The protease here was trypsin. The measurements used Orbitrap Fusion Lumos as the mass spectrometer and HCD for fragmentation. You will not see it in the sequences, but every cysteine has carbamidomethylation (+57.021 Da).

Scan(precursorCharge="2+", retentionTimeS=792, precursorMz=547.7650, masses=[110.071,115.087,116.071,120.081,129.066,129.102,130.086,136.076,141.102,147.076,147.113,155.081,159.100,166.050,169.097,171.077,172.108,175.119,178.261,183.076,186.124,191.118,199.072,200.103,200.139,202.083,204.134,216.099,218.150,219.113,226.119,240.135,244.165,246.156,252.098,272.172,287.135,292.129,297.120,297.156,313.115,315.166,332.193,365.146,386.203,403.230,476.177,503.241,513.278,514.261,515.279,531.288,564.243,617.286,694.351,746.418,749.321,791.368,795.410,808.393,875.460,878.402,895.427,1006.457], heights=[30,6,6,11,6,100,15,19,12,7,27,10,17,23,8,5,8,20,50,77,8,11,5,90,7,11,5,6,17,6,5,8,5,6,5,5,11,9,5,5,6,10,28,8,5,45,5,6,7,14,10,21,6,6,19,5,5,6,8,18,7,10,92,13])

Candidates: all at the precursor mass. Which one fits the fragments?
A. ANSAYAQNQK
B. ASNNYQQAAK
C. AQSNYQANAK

C, which is AQSNYQANAK. b and y ion matches: 1 for A, 2 for B and 11 for C.

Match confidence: high, 99%
Peak annotations: 147.113 y1 +K, 218.150 y2 +A, 332.193 y3 +N, 403.230 y4 +A, 531.288 y5 +Q, 694.351 y6 +Y, 808.393 y7 +N, 895.427 y8 +S, 200.103 b2 +AQ, 287.135 b3 +S, 564.243 b5 +NY, 129.102 y1-H2O, 130.086 y1-NH3, 200.139 y2-H2O, 315.166 y3-NH3, 386.203 y4-NH3, 514.261 y5-NH3, 791.368 y7-NH3, 878.402 y8-NH3, 1006.457 y9-NH3, 503.241 y9-H2O++, 183.076 b2-NH3, 172.108 a2, 202.083 SN internal, 216.099 QS internal, 292.129 YQ internal, 365.146 SNY internal, 136.076 Y immonium